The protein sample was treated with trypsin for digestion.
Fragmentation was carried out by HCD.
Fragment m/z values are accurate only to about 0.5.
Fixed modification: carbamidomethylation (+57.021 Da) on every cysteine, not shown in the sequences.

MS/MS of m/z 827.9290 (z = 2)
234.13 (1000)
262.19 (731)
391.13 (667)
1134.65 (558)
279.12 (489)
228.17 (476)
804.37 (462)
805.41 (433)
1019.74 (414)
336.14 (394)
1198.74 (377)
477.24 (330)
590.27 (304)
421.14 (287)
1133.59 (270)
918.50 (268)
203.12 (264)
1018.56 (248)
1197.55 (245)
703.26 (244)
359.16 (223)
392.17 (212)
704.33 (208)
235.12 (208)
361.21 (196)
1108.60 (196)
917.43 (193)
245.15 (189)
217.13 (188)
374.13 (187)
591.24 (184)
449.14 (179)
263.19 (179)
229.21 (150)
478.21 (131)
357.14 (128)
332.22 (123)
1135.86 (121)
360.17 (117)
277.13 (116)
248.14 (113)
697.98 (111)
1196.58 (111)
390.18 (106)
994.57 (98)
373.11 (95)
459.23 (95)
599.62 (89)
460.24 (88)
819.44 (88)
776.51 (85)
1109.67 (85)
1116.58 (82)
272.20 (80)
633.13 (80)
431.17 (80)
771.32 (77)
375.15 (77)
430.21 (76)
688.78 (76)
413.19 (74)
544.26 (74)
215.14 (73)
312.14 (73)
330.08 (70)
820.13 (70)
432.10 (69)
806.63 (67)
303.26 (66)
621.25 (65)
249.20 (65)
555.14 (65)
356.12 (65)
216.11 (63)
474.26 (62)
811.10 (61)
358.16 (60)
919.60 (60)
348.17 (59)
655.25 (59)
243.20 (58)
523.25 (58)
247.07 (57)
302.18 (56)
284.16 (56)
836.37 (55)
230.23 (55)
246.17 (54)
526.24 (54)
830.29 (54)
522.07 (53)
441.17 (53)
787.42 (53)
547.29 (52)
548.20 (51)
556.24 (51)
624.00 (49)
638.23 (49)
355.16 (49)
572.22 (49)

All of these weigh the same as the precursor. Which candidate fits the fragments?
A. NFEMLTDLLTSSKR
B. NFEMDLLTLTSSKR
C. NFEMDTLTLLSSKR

C - NFEMDTLTLLSSKR.

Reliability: almost certain
Fragment assignments:
mz,ion
234.13,a2
262.19,b2
391.13,b3
804.37,y7
477.24,y4
590.27,y5
1133.59,y10
1018.56,y9
703.26,y6
392.17,b3 13C
917.43,y8
374.13,b3-NH3
478.21,y4 13C
390.18,y3
373.11,b3-H2O
459.23,y4-H2O or y8 2+
1116.58,y10-NH3
303.26,y2
522.07,b4
787.42,y7-NH3
572.22,y5-H2O